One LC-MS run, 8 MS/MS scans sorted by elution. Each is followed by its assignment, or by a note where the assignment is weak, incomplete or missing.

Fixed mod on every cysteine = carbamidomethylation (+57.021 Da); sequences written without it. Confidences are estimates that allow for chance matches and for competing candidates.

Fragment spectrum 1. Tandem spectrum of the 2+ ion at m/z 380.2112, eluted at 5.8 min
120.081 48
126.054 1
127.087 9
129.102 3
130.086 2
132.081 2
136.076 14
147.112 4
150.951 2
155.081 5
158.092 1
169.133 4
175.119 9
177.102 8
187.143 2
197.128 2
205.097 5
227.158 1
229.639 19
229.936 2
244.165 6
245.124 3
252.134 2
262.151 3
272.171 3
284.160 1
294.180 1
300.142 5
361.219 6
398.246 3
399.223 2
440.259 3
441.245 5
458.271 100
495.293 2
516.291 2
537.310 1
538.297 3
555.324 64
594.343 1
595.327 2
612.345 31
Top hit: FGPPVSR
ID confidence: 0.99
Elemental formula: C35H54N10O9 | Error: +0.4 ppm | Bond coverage: 6 of 6 | Order taken from the database: none
Peak identities: 175.119 = y1 +R, 262.151 = y2 +S, 361.219 = y3 +V, 458.271 = y4 +P, 229.639 = y4^2, 555.324 = y5 +P, 612.345 = y6 +G, 205.097 = b2 +FG, 158.092 = y1-NH3, 245.124 = y2-NH3, 440.259 = y4-H2O, 441.245 = y4-NH3, 537.310 = y5-H2O, 538.297 = y5-NH3, 177.102 = a2, 127.087 = GP-CO internal, 155.081 = GP internal, 169.133 = PV-CO internal, 197.128 = PV internal, 252.134 = GPP internal, 284.160 = PVS internal, 294.180 = PPV internal, 120.081 = immonium F

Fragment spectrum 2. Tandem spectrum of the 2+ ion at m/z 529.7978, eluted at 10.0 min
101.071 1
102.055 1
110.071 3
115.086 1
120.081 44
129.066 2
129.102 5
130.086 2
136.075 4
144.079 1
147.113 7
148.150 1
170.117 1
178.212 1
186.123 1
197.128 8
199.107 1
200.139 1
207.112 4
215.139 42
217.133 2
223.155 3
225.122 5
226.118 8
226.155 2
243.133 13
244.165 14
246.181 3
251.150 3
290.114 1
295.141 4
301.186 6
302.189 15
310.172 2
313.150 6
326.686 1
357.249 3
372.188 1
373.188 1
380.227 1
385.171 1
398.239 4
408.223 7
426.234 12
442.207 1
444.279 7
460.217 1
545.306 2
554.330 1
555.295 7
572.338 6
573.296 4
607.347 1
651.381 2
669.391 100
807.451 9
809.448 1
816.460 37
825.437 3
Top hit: EIFPQSLPK
ID confidence: 0.99
Elemental formula: C50H79N11O14 | Error: +0.2 ppm | Bond coverage: 7 of 8 | Order taken from the database: E1-I2
Peak identities: 147.113 = y1 +K, 244.165 = y2 +P, 357.249 = y3 +L, 444.279 = y4 +S, 572.338 = y5 +Q, 669.391 = y6 +P, 816.460 = y7 +F, 243.133 = b2 +EI, 129.102 = y1-H2O, 130.086 = y1-NH3, 226.155 = y2-H2O, 554.330 = y5-H2O, 651.381 = y6-H2O, 326.686 = y6-NH3^2, 225.122 = b2-H2O, 372.188 = b3-H2O, 102.055 = a1, 215.139 = a2, 226.118 = PQ internal, 295.141 = PQS-H2O internal, 313.150 = PQS internal, 373.188 = FPQ internal, 426.234 = PQSL internal, 460.217 = FPQS internal, 101.071 = immonium Q, 120.081 = immonium F

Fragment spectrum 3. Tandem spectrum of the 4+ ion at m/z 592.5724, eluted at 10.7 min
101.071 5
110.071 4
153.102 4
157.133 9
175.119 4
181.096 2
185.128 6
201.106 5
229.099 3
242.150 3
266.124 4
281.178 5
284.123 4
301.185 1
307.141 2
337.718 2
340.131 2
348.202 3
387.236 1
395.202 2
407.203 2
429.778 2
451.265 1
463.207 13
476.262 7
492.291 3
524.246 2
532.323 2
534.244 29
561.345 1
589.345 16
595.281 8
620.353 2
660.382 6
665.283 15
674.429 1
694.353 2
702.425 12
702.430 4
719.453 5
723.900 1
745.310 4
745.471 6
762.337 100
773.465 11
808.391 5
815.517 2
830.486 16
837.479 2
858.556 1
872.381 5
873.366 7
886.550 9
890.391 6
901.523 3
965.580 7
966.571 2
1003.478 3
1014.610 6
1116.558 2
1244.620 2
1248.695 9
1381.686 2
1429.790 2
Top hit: KERPIILDPADPTLNVAEGYR
ID confidence: 0.90
Elemental formula: C105H171N29O33 | Error: +0.5 ppm | Bond coverage: 9 of 20 | Order taken from the database: K1-D8, P9-D11, P12-T13, G19-Y20
Peak identities: 175.119 = y1 +R, 395.202 = y3 +GY, 524.246 = y4 +E, 595.281 = y5 +A, 694.353 = y6 +V, 808.391 = y7 +N, 965.580 = b8, 1248.695 = b11 +PAD, 723.900 = b13^2 +PT, 719.453 = b6-H2O

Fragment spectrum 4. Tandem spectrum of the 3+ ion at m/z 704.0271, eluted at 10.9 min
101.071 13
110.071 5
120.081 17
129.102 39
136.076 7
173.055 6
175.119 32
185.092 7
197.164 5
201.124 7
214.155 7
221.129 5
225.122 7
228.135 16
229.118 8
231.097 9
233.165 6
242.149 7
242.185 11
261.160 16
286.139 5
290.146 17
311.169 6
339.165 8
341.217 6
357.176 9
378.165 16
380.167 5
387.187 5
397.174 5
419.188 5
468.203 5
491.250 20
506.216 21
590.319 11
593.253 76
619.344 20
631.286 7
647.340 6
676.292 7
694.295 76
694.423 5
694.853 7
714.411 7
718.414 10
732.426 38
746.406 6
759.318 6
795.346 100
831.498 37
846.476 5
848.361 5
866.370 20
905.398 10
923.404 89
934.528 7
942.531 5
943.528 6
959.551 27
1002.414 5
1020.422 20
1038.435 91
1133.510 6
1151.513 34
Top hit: IKTEFLVQLDGATTSSEDR
ID confidence: 0.99
Elemental formula: C90H148N24O34 | Error: +0.2 ppm | Bond coverage: 15 of 18 | Order taken from the database: I1-K2, T3-F5
Peak identities: 175.119 = y1 +R, 290.146 = y2 +D, 419.188 = y3 +E, 506.216 = y4 +S, 593.253 = y5 +S, 694.295 = y6 +T, 795.346 = y7 +T, 866.370 = y8 +A, 923.404 = y9 +G, 1038.435 = y10 +D, 1151.513 = y11 +L, 242.185 = b2 +IK, 619.344 = b5 +TEF, 732.426 = b6 +L, 831.498 = b7 +V, 959.551 = b8 +Q, 676.292 = y6-H2O, 848.361 = y8-H2O, 905.398 = y9-H2O, 1020.422 = y10-H2O, 1133.510 = y11-H2O, 631.286 = y12-H2O^2, 714.411 = b6-H2O, 942.531 = b8-NH3, 173.055 = DG internal, 201.124 = LD-CO internal, 214.155 = QL-CO internal, 228.135 = VQ internal, 229.118 = LD internal, 231.097 = TE internal, 233.165 = FL-CO internal, 242.149 = QL internal, 261.160 = FL internal, 286.139 = LDG internal, 341.217 = LVQ internal, 357.176 = QLD internal, 378.165 = TEF internal, 491.250 = TEFL internal, 101.071 = immonium Q, 120.081 = immonium F, 943.528 = b8-NH3 13C

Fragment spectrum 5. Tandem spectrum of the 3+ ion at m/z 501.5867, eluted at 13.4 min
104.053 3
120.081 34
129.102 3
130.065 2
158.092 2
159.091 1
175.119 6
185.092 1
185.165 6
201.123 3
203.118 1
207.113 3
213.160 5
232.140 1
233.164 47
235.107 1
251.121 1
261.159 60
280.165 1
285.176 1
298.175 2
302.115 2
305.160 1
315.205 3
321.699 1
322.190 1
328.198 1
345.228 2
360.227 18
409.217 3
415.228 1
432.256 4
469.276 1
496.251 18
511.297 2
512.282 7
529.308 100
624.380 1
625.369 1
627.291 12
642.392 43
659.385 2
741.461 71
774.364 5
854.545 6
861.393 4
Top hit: IKDWVSFMSSFR
ID confidence: 0.99
Elemental formula: C70H103N17O18S | Error: -0.3 ppm | Bond coverage: 7 of 11 | Order taken from the database: I1-V5
Peak identities: 175.119 = y1 +R, 322.190 = y2 +F, 409.217 = y3 +S, 496.251 = y4 +S, 627.291 = y5 +M, 774.364 = y6 +F, 861.393 = y7 +S, 158.092 = y1-NH3, 305.160 = y2-NH3, 104.053 = immonium M, 120.081 = immonium F, 159.091 = immonium W

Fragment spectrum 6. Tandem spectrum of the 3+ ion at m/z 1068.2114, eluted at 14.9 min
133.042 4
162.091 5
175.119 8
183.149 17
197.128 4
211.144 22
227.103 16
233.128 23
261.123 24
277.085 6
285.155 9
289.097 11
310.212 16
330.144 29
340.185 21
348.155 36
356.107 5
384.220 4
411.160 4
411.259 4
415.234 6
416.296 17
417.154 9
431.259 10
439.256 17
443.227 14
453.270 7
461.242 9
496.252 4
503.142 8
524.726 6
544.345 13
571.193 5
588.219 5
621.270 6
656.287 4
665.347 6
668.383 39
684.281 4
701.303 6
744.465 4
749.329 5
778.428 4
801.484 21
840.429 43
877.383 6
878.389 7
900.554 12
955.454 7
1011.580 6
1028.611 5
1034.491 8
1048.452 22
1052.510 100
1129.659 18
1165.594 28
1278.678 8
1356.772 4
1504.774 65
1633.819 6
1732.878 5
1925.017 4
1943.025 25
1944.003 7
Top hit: no peptide assigned

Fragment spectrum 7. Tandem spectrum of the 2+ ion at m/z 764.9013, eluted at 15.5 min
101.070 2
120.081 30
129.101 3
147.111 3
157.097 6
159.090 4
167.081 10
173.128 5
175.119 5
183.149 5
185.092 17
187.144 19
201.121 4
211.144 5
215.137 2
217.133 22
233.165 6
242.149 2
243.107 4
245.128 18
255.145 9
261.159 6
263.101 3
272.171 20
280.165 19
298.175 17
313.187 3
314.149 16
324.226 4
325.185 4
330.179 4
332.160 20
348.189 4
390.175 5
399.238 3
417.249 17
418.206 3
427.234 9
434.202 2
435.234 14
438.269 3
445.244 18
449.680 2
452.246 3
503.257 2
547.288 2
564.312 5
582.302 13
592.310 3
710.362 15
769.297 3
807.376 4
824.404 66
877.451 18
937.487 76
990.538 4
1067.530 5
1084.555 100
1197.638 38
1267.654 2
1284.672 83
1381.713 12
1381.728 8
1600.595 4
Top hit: FPSLFINQFYPR
ID confidence: 0.90
Elemental formula: C76H105N17O17 | Error: +0.4 ppm | Bond coverage: 11 of 11 | Order taken from the database: none
Peak identities: 175.119 = y1 +R, 272.171 = y2 +P, 435.234 = y3 +Y, 582.302 = y4 +F, 710.362 = y5 +Q, 824.404 = y6 +N, 937.487 = y7 +I, 1084.555 = y8 +F, 1197.638 = y9 +L, 1284.672 = y10 +S, 1381.728 = y11 +P, 245.128 = b2 +FP, 332.160 = b3 +S, 445.244 = b4 +L, 592.310 = b5 +F, 255.145 = y2-NH3, 418.206 = y3-NH3, 807.376 = y6-NH3, 1067.530 = y8-NH3, 1267.654 = y10-NH3, 314.149 = b3-H2O, 427.234 = b4-H2O, 217.133 = a2, 417.249 = a4, 157.097 = PS-CO internal, 167.081 = PS-H2O internal, 173.128 = SL-CO internal, 185.092 = PS internal, 201.121 = SL internal, 233.165 = LF-CO internal, 243.107 = NQ internal, 261.159 = LF internal, 280.165 = PSL-H2O internal, 298.175 = PSL internal, 330.179 = SLF-H2O internal, 348.189 = SLF internal, 390.175 = NQF internal, 503.257 = FINQ internal, 101.070 = immonium Q, 120.081 = immonium F

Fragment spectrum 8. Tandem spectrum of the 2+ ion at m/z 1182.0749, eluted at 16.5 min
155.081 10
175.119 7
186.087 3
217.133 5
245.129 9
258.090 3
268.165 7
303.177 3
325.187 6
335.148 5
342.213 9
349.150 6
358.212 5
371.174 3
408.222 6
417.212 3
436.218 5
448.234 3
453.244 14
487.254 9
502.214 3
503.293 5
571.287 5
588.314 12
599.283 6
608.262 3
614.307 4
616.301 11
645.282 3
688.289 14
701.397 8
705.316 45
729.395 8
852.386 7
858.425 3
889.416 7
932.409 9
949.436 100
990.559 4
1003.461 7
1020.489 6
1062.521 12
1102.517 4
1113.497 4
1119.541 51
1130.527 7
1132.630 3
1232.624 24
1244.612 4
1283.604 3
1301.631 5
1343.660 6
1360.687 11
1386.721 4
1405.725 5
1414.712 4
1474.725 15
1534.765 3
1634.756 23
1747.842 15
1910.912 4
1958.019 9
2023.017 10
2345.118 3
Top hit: unidentified

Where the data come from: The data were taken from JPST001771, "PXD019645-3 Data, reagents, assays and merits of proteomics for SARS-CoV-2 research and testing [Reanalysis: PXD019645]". Experimental condition: material: cells. Digest: trypsin. Tandem mass spectra were obtained on Orbitrap Fusion Lumos.